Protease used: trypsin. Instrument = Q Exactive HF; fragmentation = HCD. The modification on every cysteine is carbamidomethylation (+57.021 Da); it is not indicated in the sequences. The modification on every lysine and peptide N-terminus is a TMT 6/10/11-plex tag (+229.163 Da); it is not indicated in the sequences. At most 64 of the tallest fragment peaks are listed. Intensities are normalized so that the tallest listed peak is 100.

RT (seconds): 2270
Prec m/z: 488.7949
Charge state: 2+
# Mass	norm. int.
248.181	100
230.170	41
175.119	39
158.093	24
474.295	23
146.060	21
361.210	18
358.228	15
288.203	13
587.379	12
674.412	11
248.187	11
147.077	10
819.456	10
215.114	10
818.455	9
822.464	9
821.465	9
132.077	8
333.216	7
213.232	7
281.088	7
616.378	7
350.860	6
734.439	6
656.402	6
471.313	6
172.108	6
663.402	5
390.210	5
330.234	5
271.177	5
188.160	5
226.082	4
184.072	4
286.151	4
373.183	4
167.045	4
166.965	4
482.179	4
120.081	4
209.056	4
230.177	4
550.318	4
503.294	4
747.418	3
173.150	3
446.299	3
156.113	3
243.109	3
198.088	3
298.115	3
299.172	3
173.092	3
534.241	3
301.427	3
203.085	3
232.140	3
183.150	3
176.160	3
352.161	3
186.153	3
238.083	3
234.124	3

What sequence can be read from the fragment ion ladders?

The precursor's neutral mass is 975.575 Da, given m/z 488.7949 and charge 2+.

y ions, from the C-terminus, starting at water plus a proton (19.018):
y1 175.119: +156.101 = R
y2 232.140: +57.021 = G
y4 390.210: +158.070 = a gap consistent with A + S, or G + T
y5 503.294: +113.084 = L/I
y6 616.378: +113.084 = L/I
Subtract the last y ion from the whole peptide (MH+): 360.20 = M with the terminal +229.16

b-ion ladder, read starting at the N-terminus, from a single proton (1.007):
b1 361.210: +360.203 = M with the terminal +229.16
b2 474.295: +113.085 = L/I
b3 587.379: +113.084 = L/I
b4 674.412: +87.033 = S
The whole peptide (MH+ - H2O) lies 284.16 above the last b ion, matching a gap consistent with Q + R

Joining the ladders at b 674.412 and y 232.140: 71.04 = A

This spectrum was matched to MLLSAGR, which has a computed mass of 975.574 Da. These steps cannot tell L from I.

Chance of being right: 0.99
Annotation:
m/z 175.119: y1
m/z 232.140: y2
m/z 390.210: y4
m/z 503.294: y5
m/z 616.378: y6
m/z 361.210: b1
m/z 474.295: b2
m/z 587.379: b3
m/z 674.412: b4
m/z 158.093: y1-NH3
m/z 215.114: y2-NH3
m/z 286.151: y3-NH3
m/z 373.183: y4-NH3
m/z 656.402: b4-H2O
m/z 333.216: a1
m/z 446.299: a2
m/z 230.170: intact tag